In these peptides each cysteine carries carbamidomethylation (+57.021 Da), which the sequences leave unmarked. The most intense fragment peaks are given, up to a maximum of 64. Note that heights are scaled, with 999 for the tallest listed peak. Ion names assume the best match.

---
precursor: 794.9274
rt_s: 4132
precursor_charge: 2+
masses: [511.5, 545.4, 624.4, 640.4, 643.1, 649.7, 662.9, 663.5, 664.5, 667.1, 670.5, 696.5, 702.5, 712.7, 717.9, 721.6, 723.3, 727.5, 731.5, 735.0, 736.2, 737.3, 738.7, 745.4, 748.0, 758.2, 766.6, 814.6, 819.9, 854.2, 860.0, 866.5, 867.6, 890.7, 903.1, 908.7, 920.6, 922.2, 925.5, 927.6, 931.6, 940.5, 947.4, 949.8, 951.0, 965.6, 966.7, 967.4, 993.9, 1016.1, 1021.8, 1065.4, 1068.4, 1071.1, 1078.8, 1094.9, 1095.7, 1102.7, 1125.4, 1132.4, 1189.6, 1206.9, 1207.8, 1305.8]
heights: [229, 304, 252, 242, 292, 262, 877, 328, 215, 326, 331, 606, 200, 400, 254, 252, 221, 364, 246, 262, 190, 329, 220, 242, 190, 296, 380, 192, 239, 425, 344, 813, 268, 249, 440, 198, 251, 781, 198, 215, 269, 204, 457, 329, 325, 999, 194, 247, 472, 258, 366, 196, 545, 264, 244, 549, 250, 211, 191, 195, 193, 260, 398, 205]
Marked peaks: 866.5 -> y7, 965.6 -> y8, 1078.8 -> y9, 1206.9 -> y10, 1305.8 -> y11, 717.9 -> y12++, 766.6 -> y13++, 511.5 -> b5, 624.4 -> b6, 723.3 -> b7, 931.6 -> b9, 640.4 -> y5-H2O, 1189.6 -> y10-NH3, 1125.4 -> b11-H2O, 867.6 -> y7 isotope, 966.7 -> y8 isotope
Matches:
- GPEVQLVAHS[+27.9949]PWLK (45%)
- GPEVQLVAHSPWLK[+27.9949] (40%)
- anything else (15%)

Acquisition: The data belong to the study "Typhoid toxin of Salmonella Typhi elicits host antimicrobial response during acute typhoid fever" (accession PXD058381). Species of origin: Homo sapiens. Proteins were cut into peptides with trypsin. Instrument used: LTQ Orbitrap Elite. Fragmentation used: CID. Fragment m/z values are accurate only to about 0.5.